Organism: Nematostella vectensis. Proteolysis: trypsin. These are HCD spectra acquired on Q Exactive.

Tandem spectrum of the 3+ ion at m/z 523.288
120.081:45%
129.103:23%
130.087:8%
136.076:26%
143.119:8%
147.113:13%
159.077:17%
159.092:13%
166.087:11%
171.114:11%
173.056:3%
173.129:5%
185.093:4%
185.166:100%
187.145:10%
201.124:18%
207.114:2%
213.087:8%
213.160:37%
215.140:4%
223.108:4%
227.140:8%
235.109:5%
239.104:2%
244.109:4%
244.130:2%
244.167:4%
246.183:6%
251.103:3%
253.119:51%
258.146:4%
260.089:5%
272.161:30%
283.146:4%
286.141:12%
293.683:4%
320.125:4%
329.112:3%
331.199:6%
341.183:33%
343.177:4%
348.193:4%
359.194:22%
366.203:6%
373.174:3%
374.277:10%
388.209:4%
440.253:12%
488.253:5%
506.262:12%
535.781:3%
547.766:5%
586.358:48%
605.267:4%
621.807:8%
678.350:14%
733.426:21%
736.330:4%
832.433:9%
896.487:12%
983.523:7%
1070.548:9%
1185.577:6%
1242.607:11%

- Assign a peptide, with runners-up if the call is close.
    IVLGDSSYFPDKVK, probability 0.99

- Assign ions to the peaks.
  {"147.113": "y1 +K", "246.183": "y2 +V", "374.277": "y3 +K", "586.358": "y5 +PD", "293.683": "y5 2+", "733.426": "y6 +F", "896.487": "y7 +Y", "983.523": "y8 +S", "1070.548": "y9 +S", "535.781": "y9 2+", "1185.577": "y10 +D", "1242.607": "y11 +G", "621.807": "y11 2+", "678.350": "y12 2+ +L", "213.160": "b2 +IV", "129.103": "y1-H2O", "130.087": "y1-NH3", "185.166": "a2", "143.119": "LG-CO internal", "171.114": "LG internal", "173.056": "GD internal", "185.093": "PD-CO internal", "213.087": "PD internal", "223.108": "SY-CO internal", "244.130": "DK internal", "251.103": "SY internal", "260.089": "GDS internal", "286.141": "LGD internal", "341.183": "PDK internal", "373.174": "LGDS internal", "440.253": "PDKV internal", "488.253": "FPDK internal", "120.081": "Imm-F", "136.076": "Imm-Y"}